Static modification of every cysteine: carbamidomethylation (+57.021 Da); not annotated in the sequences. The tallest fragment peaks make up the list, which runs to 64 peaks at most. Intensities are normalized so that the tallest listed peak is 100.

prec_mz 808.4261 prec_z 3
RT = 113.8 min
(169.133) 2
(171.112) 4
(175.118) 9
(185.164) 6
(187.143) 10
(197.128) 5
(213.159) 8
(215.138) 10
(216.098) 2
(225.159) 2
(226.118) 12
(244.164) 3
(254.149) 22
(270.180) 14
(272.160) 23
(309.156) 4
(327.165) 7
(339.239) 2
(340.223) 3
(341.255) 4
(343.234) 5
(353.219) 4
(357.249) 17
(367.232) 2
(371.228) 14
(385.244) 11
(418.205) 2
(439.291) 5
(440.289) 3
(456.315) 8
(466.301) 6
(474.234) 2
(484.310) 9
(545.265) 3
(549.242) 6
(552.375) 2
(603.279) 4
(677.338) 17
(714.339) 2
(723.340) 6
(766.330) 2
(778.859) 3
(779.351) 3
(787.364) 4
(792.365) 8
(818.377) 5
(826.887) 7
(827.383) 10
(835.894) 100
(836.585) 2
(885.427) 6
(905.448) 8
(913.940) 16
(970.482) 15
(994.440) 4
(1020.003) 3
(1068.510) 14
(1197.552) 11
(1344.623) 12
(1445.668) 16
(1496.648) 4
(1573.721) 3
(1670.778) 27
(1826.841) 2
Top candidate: LTGLVIGVPQTFEYLDKMQDR (secure, 99%)
Mods: none; Chemical formula: C109H175N27O33S; Monoisotopic mass: 2422.2566 Da; Intensity explained: 89%; Bond coverage: 18 of 20; Neutral mass: 2422.256 Da; Residues the ladder does not order: L1-T2, Q19-D20
Labelled peaks: 171.112 int. GL | 175.118 y1+ | 185.164 int. LV-CO | 187.143 a2+ | 197.128 b2-H2O+ | 213.159 int. LV | 215.138 b2+ | 226.118 int. PQ | 244.164 a3+ | 254.149 b3-H2O+ | 270.180 int. GLV | 272.160 b3+ | 309.156 int. PQT-H2O | 327.165 int. PQT | 357.249 a4+ | 367.232 b4-H2O+ | 371.228 int. TGLV | 385.244 b4+ | 418.205 y3+ | 456.315 a5+ | 466.301 b5-H2O+ | 474.234 int. PQTF | 484.310 b5+ | 549.242 y4+ | 603.279 int. PQTFE | 677.338 y5+ | 714.339 y11-H2O++ | 723.340 y11++ | 778.859 y12-NH3++ | 787.364 y12++ | 792.365 y6+ | 826.887 y13-H2O++ | 827.383 y13-NH3++ | 835.894 y13++ | 885.427 y14++ | 905.448 y7+ | 913.940 y15++ | 970.482 y16++ | 1068.510 y8+ | 1197.552 y9+ | 1344.623 y10+ | 1445.668 y11+ | 1573.721 y12+ | 1670.778 y13+

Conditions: Source species: Bacillus atrophaeus ATCC 9372. Recorded for this sample: strain: ATCC 9372; material: spores; extract: SDS-PAGE single band, trypsin digest. Protein cleavage by trypsin. Spectra from Q Exactive HF.